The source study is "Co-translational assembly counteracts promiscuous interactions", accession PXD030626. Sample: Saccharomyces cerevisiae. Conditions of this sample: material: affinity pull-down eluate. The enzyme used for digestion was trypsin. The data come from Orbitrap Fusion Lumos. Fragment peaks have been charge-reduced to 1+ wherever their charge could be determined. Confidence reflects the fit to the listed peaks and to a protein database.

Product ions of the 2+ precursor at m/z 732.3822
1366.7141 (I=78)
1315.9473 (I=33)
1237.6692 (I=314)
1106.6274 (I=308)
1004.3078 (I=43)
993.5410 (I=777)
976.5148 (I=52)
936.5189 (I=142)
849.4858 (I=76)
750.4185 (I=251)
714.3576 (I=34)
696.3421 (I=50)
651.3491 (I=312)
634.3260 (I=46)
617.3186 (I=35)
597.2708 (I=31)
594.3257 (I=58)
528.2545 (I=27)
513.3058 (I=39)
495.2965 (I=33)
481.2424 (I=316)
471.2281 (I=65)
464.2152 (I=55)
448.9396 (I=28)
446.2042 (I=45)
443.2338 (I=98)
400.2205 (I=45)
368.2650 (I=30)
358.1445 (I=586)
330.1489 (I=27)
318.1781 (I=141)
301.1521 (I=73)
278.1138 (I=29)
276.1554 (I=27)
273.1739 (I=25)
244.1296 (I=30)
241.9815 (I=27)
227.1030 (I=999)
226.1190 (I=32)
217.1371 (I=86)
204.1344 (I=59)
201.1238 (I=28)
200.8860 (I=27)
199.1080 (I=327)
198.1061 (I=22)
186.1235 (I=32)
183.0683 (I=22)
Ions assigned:
204.13,y_2 +GK
318.18,y_3 +N
481.24,y_4 +Y
594.33,y_5 +I
651.35,y_6 +G
750.42,y_7 +V
849.49,y_8 +V
936.52,y_9 +S
993.54,y_10 +G
1106.63,y_11 +I
1237.67,y_12 +M
1366.71,y_13 +E
227.10,b_2 +PE
358.14,b_3 +M
471.23,b_4 +I
528.25,b_5 +G
714.36,b_7 +SV
186.12,y_2-H2O
301.15,y_3-NH3
464.22,y_4-NH3
634.33,y_6-NH3
976.51,y_10-NH3
597.27,b_6-H2O
696.34,b_7-H2O
199.11,a_2
330.15,a_3
443.23,a_4
226.12,internal GSV-H2O
244.13,internal GSV
278.11,internal YN
Leading candidate: PEMIGSVVGIYNGK
Match probability: 99%
Elemental formula: C65H106N16O20S | Calculated monoisotopic mass: 1462.7490 Da | Mass error: +0.6 ppm | Share of listed intensity explained: 90% | Bonds covered: 12 of 13 | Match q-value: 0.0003 | Protein match: Small ribosomal subunit protein uS19 (RPS15, Q01855) | Neutral mass: 1462.750 Da | Termini: one end was not made by the enzyme | Order taken from the database: G13-K14